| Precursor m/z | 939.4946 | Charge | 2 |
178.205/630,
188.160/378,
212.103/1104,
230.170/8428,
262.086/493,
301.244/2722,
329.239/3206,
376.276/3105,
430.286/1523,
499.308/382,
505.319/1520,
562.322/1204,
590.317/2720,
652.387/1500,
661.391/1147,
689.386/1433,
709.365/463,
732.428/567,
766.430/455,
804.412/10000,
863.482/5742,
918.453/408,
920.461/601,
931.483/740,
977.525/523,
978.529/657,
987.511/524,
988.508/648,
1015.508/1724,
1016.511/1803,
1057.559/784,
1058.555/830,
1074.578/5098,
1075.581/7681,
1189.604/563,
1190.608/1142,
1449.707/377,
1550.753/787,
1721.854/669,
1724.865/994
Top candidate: (tmt)-VTC(cam)VDPNPNFEK(tmt), very strong
PTMs: a TMT 6/10/11-plex tag on the N-terminus, carbamidomethylation on C3 and a TMT 6/10/11-plex tag on K12
Calculated monoisotopic mass: 1876.9759 Da
Precursor mass error: -0.7 ppm
Share of listed intensity explained: 78%
Cleavages seen: 11 of 11
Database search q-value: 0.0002
Peak identities:
int(PN)	212.10
cleaved tag	230.17
int(TC(cam))	262.09
a1	301.24
b1	329.24
y1	376.28
b2	430.29
y2	505.32
a3	562.32
b3	590.32
y3	652.39
a4	661.39
b4	689.39
y4	766.43
b5	804.41
y5	863.48
y6	977.53
a7	987.51
a7 13C	988.51
b7	1015.51
b7 13C	1016.51
y7-NH3	1057.56
y7-NH3 13C	1058.56
y7	1074.58
y8	1189.60

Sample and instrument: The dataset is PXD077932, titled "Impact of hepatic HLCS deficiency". This one is from Mus musculus. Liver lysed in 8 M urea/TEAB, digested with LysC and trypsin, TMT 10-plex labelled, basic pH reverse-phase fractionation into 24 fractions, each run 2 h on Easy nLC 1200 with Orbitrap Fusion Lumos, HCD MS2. Conditions of this sample: run type: fraction series; material: liver; genotype: Hlcs floxed; time: 24 h fasted; tmt mix: eGFP-injected control and iCre-injected Hlcs liver knockout; fraction: 2. Proteins were cut into peptides with trypsin. The instrument in this experiment was Orbitrap Fusion Lumos; ions were fragmented by HCD.